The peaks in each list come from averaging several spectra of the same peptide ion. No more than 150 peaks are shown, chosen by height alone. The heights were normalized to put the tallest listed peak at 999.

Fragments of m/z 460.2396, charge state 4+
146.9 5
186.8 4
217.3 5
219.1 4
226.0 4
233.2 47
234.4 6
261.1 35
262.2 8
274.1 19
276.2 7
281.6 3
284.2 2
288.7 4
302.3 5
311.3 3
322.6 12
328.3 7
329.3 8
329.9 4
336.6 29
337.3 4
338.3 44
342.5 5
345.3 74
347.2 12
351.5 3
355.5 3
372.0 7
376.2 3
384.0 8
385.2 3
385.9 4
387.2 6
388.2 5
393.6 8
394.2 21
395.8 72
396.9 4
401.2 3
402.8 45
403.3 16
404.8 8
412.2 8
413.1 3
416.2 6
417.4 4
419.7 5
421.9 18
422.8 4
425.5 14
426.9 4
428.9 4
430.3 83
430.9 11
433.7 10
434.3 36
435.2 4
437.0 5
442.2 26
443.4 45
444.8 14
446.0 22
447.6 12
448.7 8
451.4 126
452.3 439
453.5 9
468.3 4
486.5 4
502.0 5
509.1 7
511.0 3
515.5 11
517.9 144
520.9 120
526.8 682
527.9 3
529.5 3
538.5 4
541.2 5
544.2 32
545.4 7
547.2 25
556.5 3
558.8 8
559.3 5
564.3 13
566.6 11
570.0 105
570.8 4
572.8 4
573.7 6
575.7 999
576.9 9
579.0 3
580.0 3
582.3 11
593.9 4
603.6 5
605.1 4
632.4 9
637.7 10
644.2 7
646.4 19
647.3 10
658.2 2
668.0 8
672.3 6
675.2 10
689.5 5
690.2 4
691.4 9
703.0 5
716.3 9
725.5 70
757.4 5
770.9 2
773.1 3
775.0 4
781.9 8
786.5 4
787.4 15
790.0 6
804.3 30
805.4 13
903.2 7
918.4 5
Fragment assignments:
mz,ion
434.3,y(4)+
547.2,y(5)+
338.3,y(6)++
395.8,y(7)++
452.3,y(8)++
517.9,y(9)++
725.5,y(13)++
526.8,y(14)+++
261.1,b(2)+
345.3,b(6)++
804.3,b(7)+
402.8,b(7)++
443.4,y(8)-H2O++
233.2,a(2)+
520.9,y(14)-H2O+++ or y(14)-NH3+++
570.0,y(15)-H2O+++ or y(15)-NH3+++
575.7,y(10)++ or y(15)+++
435.2,y(4)+ isotope
805.4,b(7)+ isotope
Rank 1: LFKDANDMLDKLSAEK, probability 0.99
Modifications: none
Intensity explained: 75%
Bond coverage: 9 of 15
Protein's organism: Escherichia coli

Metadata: This sample is of Escherichia coli origin. Fragmentation by CID. The fragment scans are low resolution (about ±0.5 m/z).